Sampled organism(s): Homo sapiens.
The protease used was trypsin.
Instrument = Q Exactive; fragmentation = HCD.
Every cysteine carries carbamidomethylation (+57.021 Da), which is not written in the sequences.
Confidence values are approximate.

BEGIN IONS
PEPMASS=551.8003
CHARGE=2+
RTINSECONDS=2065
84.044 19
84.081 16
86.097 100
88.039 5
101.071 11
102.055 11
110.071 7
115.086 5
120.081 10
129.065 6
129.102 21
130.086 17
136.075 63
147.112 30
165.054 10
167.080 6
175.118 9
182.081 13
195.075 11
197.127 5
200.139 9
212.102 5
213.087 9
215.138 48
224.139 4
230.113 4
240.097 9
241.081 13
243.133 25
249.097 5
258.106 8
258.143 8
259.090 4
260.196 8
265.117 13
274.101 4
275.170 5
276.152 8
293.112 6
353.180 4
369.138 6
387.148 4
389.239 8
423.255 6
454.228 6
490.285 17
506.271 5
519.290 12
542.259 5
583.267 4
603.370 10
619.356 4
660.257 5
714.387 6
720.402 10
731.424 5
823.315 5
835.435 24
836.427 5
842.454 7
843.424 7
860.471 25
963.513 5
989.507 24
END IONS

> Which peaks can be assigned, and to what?
86.097 [immonium L/I] | 215.138 [a2] | 147.112 [y1] | 243.133 [b2] | 860.471 [y7] | 989.507 [y8] | 129.102 [y1-H2O] | 84.044 [immonium E-H2O] | 490.285 [y4] | 130.086 [y1-NH3] | 84.081 [immonium K-NH3] | 241.081 [internal-EE-H2O] | 102.055 [immonium E] | 101.071 [immonium Q] | 603.370 [y5] | 240.097 [internal-EQ-H2O] | 389.239 [y3] | 276.152 [y2] | 258.106 [internal-EQ] | 258.143 [y2-H2O] | 842.454 [y7-H2O] | 369.138 [internal-EEQ-H2O] | 731.424 [y6] | 230.113 [internal-EQ-CO] | 387.148 [internal-EEQ] | 259.090 [internal-EE]

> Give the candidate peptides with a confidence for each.
IEEQLTLEK
Assignment confidence: almost certain

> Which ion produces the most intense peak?
m/z 86.097 is due to immonium L/I, that is, the immonium ion of leucine or isoleucine.

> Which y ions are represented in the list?
y1, y2, y3, y4, y5, y6, y7 and y8.